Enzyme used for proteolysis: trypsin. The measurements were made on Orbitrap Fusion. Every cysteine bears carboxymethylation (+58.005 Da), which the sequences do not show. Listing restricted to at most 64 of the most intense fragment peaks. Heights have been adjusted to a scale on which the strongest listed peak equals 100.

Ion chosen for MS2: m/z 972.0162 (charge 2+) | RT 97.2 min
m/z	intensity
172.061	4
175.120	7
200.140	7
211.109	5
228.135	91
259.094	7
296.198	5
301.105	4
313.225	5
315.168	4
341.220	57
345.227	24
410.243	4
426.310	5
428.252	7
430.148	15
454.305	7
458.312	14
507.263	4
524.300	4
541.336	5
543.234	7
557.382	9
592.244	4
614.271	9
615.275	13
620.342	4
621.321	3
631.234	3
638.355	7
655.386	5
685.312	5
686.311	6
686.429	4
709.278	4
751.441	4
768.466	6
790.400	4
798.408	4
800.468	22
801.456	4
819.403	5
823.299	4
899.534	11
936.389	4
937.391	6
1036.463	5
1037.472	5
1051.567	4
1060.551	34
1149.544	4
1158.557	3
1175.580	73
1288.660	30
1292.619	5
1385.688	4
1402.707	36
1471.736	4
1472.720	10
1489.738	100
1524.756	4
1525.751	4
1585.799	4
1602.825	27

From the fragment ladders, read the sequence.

From precursor m/z 972.0162 and charge 2+, the neutral mass comes to 1942.018 Da.

y ions read from the C-terminal end; the starting point is water plus a proton (19.018):
y1 175.120: +156.102 = R
y3 345.227: +170.107 = a gap, perhaps A + V, or G + L/I
y4 458.312: +113.085 = L/I
y5 557.382: +99.070 = V
y6 686.429: +129.047 = E
y7 800.468: +114.039 = N
y8 899.534: +99.066 = V
y9 1060.551: +161.017 = C(+58.01)
y10 1175.580: +115.029 = D
y11 1288.660: +113.080 = L/I
y12 1402.707: +114.047 = N
y13 1489.738: +87.031 = S
y14 1602.825: +113.087 = L/I
Step from the final y ion to the whole peptide (MH+): 340.20 = a gap, left open

In the b series, reading runs from the N-terminus and begins at a proton (1.007):
b2 228.135: +227.128 = a gap, perhaps A + R, or L/I + N, or Q + V
b3 341.220: +113.085 = L/I
b4 454.305: +113.085 = L/I
b5 541.336: +87.031 = S
b6 655.386: +114.050 = N
b7 768.466: +113.080 = L/I

The steps fix [gap 227.128]LLSNLDCVNEVL[gap 170.107]R, where a mass stands for residues that they leave open. Leu and Ile weigh the same, so both are written L.

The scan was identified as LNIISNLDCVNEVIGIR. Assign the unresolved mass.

LN weighs 227.127, for the gap of 227.128.
GI weighs 170.106, for the gap of 170.107.
Peptide mass: 1942.019 Da (calculated).

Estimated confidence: confident
Peak annotations:
175.120 → y_1
345.227 → y_3
458.312 → y_4
557.382 → y_5
686.429 → y_6
800.468 → y_7
899.534 → y_8
1060.551 → y_9
1175.580 → y_10
1288.660 → y_11
1402.707 → y_12
1489.738 → y_13
1602.825 → y_14
228.135 → b_2
341.220 → b_3
454.305 → b_4
541.336 → b_5
655.386 → b_6
768.466 → b_7
1158.557 → y_10-NH3
1385.688 → y_12-NH3
1471.736 → y_13-H2O
1472.720 → y_13-NH3
1585.799 → y_14-NH3
211.109 → b_2-NH3
638.355 → b_6-NH3
751.441 → b_7-NH3
200.140 → a_2
313.225 → a_3
426.310 → a_4
315.168 → internal ISN
428.252 → internal NIIS